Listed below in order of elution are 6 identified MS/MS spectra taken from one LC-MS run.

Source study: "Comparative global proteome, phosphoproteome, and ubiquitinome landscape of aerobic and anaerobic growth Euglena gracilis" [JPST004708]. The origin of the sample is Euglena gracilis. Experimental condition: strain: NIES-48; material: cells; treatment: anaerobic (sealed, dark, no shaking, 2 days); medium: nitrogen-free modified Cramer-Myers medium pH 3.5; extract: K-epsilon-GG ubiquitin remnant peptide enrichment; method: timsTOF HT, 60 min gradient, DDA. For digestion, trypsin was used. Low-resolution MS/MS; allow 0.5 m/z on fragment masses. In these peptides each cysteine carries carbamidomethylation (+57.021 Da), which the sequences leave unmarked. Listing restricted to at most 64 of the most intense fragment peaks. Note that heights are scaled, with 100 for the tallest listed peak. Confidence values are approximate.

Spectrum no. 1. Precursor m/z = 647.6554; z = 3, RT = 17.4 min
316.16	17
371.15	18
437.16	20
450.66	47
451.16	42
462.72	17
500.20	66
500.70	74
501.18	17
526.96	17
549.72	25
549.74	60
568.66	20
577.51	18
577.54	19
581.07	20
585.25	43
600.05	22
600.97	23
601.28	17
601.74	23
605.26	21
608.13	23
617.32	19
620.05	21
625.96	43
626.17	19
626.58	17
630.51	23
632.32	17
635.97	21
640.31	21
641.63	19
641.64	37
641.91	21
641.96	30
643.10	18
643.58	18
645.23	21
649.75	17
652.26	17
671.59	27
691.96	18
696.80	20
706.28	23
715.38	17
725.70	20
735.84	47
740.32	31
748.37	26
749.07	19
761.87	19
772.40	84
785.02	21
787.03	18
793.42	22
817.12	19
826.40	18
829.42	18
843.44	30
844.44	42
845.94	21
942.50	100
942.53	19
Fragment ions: 715.38 = y6+, 772.40 = y7+, 843.44 = y8+, 942.50 = y9+, 740.32 = b6+, 450.66 = b7++, 500.70 = b8++, 549.74 = b9++, 585.25 = b10++ or b5-H2O+, 641.64 = precursor-H2O+++
Leading candidate: ERPYGHCVVAGIEQTPK, probability 0.90
Modifications: only the fixed ones
Error: -6.7 ppm

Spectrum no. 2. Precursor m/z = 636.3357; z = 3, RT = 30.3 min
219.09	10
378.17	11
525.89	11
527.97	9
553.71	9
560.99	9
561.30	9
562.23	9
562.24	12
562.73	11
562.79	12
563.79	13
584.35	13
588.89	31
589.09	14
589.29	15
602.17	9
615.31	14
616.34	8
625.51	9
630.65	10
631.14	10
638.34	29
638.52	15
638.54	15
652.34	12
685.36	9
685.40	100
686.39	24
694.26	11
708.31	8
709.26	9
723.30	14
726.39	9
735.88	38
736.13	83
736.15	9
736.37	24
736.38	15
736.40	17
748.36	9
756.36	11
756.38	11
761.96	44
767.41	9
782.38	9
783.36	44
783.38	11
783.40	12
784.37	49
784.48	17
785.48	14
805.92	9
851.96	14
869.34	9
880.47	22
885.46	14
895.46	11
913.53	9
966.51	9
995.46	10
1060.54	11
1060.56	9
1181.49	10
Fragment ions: 584.35 = y5+, 685.40 = y6+, 784.37 = y7+, 851.96 = y15++, 783.36 = b7+, 995.46 = b9+, 562.24 = b10++, 767.41 = y7-NH3+, 895.46 = y8-NH3+, 880.47 = b8+ or y16++, 630.65 = precursor-H2O+++, 686.39 = y6+ iso1
Leading candidate: M[Oxidation]GPDRPIPDQVTIINPK, probability 0.90
Modifications: oxidation on M1
Error: -6.8 ppm

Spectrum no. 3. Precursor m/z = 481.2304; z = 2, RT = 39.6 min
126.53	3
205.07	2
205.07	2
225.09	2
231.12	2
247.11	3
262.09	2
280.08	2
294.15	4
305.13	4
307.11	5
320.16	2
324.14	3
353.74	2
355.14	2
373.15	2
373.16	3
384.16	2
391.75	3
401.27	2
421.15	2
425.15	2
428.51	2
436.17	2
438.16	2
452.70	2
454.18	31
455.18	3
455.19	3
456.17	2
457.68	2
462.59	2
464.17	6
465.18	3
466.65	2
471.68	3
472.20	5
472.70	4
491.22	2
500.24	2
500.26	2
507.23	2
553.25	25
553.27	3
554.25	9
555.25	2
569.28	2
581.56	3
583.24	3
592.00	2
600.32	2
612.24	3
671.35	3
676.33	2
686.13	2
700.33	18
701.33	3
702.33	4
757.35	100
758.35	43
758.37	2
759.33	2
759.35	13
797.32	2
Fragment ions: 294.15 = y2+, 454.18 = y3+, 553.25 = y4+, 700.33 = y5+, 757.35 = y6+, 436.17 = y3-H2O+, 455.18 = y3+ iso1, 701.33 = y5+ iso1, 758.35 = y6+ iso1
Leading candidate: GFGFVCFK, probability 0.99
Modifications: only the fixed ones
Error: -6.8 ppm

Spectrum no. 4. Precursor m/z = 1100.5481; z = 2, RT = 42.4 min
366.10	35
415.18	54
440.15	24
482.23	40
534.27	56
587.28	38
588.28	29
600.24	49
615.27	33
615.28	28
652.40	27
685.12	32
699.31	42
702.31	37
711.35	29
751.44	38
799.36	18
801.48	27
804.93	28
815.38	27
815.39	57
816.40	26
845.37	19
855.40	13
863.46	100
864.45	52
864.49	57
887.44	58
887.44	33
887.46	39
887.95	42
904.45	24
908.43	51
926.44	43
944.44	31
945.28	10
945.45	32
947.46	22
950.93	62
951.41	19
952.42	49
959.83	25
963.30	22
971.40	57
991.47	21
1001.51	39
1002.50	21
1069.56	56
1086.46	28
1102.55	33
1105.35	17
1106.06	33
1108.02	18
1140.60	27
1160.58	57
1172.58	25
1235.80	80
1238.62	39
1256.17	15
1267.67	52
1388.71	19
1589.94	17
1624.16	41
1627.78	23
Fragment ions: 904.45 = y8+, 1001.51 = y9+, 950.93 = y18++, 615.27 = b6+, 702.31 = b7+, 815.39 = b8+, 944.44 = b9+, 991.47 = y19-H2O++, 926.44 = b9-H2O+, 816.40 = b8+ iso1, 945.28 = b9+ iso1, 1002.50 = y9+ iso1
Leading candidate: AEVTDVSIEPASPEEIADTVK, probability 0.90
Modifications: none
Error: +1.0 ppm

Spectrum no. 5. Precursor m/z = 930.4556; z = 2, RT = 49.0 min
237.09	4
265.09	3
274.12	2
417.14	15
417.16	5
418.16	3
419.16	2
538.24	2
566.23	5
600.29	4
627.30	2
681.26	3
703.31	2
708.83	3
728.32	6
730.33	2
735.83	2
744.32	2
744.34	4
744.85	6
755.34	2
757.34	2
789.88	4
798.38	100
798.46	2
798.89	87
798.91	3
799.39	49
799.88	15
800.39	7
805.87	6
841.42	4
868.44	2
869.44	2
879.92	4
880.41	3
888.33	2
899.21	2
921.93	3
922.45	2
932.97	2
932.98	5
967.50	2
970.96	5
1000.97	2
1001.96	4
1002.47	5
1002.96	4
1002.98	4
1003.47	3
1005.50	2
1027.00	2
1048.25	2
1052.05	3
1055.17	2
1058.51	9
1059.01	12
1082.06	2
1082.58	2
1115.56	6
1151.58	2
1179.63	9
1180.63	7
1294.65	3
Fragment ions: 627.30 = y5+, 728.32 = y6+, 841.42 = y7+, 1082.58 = y9+, 1179.63 = y10+, 1294.65 = y11+, 798.38 = y14++, 265.09 = b2+, 566.23 = b5+, 681.26 = b6+, 1002.47 = b9-NH3+, 1115.56 = b10-NH3+, 237.09 = a2+, 538.24 = a5+, 1180.63 = y10+ iso1
Leading candidate: TYPGFDPLQLTSEYTK, probability 0.99
Modifications: none
Error: -1.2 ppm

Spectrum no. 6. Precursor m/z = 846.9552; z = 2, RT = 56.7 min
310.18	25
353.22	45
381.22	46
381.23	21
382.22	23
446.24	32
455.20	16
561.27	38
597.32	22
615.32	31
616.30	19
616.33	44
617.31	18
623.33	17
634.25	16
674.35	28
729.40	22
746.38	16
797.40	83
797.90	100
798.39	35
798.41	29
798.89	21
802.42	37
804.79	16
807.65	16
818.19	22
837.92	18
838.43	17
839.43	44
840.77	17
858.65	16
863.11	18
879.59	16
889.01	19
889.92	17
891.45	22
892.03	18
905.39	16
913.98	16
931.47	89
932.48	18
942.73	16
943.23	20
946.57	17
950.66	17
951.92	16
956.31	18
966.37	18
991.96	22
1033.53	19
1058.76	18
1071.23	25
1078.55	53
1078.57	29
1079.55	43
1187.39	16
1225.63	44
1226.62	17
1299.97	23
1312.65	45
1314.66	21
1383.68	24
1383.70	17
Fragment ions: 446.24 = y4+, 561.27 = y5+, 674.35 = y6+, 802.42 = y7+, 931.47 = y8+, 1078.55 = y9+, 1225.63 = y10+, 1312.65 = y11+, 1383.68 = y12+, 797.90 = y14++, 310.18 = b3+, 381.22 = b4+, 615.32 = b6+, 891.45 = b8+, 597.32 = b6-H2O+, 353.22 = a4+, 837.92 = precursor-H2O++, 932.48 = y8+ iso1, 1226.62 = y10+ iso1
Leading candidate: VPLASFFEQLDAISR, probability 0.99
Modifications: none
Error: +4.5 ppm